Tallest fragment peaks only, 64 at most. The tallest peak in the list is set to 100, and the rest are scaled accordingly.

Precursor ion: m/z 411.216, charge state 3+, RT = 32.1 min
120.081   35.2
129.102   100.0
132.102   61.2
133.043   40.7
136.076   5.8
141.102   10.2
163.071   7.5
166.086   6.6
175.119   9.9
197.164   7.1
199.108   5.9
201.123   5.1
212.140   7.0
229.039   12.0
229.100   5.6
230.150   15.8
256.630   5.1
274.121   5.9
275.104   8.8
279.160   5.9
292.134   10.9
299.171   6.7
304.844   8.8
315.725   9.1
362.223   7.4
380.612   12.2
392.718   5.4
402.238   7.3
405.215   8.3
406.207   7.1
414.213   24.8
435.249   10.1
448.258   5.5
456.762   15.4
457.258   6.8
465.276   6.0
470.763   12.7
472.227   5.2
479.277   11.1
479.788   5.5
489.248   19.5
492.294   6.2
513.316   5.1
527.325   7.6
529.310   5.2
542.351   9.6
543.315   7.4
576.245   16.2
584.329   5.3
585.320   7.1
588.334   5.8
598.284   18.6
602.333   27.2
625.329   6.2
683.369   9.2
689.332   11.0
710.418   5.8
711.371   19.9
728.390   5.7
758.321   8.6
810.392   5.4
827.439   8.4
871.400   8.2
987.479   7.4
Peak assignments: 132.102 y1 +L; 292.134 y2 +C(cam); 405.215 y3 +I; 230.150 b2 +KT; 584.329 b5 +PEK; 827.439 b7 +QD; 414.213 b7++; 470.763 b8++ +I; 274.121 y2-H2O; 212.140 b2-H2O; 810.392 b7-NH3; 598.284 PEKQD internal; 711.371 PEKQDI internal; 133.043 immonium C(cam)
First choice: KTPEKQDIC(cam)L
ID confidence: 99%
Alternatives: none
Modifications: carbamidomethylation on C9
Elemental formula: C52H90N14O18S
Calculated monoisotopic mass: 1230.6278 Da
Intensity explained: 31%
Bond coverage: 5 of 9
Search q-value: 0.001
Protein: Reticulon-1 (RTN1, Q16799)
Protein positions: 299-308
Species: Homo sapiens
Neutral mass: 1230.626 Da
Residues whose order the peaks leave open: K1-T2, P3-K5, Q6-D7

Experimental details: Organism: Homo sapiens. Recorded for this sample: material: frontal cortex; clinical group: Alzheimer's disease. Digest: Lys-N. Spectra were acquired by HCD fragmentation; the instrument was Orbitrap Eclipse.